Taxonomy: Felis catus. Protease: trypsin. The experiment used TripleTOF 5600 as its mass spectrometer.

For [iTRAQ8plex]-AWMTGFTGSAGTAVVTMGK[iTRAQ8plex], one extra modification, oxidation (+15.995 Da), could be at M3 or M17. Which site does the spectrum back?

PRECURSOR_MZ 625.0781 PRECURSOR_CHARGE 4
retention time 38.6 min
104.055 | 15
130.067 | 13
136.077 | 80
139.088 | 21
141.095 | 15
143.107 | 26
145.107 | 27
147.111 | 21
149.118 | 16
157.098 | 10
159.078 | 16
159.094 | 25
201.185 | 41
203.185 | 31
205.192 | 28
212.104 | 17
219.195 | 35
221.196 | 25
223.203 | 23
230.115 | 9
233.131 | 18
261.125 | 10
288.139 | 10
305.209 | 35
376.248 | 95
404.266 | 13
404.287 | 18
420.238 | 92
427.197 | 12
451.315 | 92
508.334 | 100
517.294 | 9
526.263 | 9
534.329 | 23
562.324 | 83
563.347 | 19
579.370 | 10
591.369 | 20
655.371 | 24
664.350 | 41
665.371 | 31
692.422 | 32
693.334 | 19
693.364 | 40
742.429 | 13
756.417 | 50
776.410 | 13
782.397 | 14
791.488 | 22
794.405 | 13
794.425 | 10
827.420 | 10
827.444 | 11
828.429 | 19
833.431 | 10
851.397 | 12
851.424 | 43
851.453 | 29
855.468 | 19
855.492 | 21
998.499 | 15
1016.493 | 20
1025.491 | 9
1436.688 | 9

Compatible with b3 at 693.364, y4 at 756.417 and b5 at 851.424: M17. Not compatible: M3. Localized to M17: [iTRAQ8plex]-AWMTGFTGSAGTAVVTM[Oxidation]GK[iTRAQ8plex].

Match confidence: 99%
Ion assignments: 305.209 -> intact tag, 376.248 -> b1, 451.315 -> y1, 508.334 -> y2, 534.329 -> a2, 562.324 -> b2, 591.369 -> y3-CH4SO, 655.371 -> y3, 665.371 -> a3, 692.422 -> y4-CH4SO, 693.364 -> b3, 756.417 -> y4, 776.410 -> b4-H2O, 791.488 -> y5-CH4SO, 794.405 -> b4, 833.431 -> b5-H2O, 851.424 -> b5, 855.492 -> y5, 998.499 -> b6